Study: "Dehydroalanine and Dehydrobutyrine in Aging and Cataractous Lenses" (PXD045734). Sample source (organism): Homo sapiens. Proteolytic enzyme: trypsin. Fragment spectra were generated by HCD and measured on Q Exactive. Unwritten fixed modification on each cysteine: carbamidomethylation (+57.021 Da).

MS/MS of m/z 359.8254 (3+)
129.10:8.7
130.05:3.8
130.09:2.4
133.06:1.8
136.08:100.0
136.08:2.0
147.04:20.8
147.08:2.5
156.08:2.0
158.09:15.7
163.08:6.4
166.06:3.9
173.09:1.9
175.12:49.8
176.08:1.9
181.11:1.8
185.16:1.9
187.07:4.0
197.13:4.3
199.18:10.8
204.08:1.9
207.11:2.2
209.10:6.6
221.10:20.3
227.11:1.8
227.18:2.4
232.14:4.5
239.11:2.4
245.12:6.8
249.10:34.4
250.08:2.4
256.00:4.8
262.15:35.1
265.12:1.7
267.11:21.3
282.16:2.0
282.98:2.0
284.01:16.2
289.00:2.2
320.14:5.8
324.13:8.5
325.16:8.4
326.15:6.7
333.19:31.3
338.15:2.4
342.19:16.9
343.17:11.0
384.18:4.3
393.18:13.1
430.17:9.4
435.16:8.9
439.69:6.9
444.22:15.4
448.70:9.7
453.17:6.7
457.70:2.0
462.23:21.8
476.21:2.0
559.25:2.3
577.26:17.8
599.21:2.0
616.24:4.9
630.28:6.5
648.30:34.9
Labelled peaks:
175.12  y1 +R
262.15  y2 +S
333.19  y3 +A
462.23  y4 +E
577.26  y5 +D
648.30  y6 +A
393.18  y7^2 +H
457.70  y8^2 +E
430.17  b3 +YEH
616.24  b5 +AD
158.09  y1-NH3
245.12  y2-NH3
444.22  y4-H2O
559.25  y5-H2O
630.28  y6-H2O
384.18  y7-H2O^2
448.70  y8-H2O^2
265.12  a2
181.11  internal HA-CO
187.07  internal AD
209.10  internal HA
239.11  internal EH-CO
249.10  internal EH-H2O
267.11  internal EH
320.14  internal EHA-H2O
324.13  internal HAD
338.15  internal EHA
453.17  internal EHAD
136.08  imm. Y
Best candidate: YEHADEASR [99%]
Molecular formula: C44H64N14O18; Monoisotopic mass: 1076.4523 Da; Error: +1.9 ppm; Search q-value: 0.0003; Taxon: Homo sapiens; Cleavage: one end was not made by the enzyme; Residues whose order the peaks leave open: none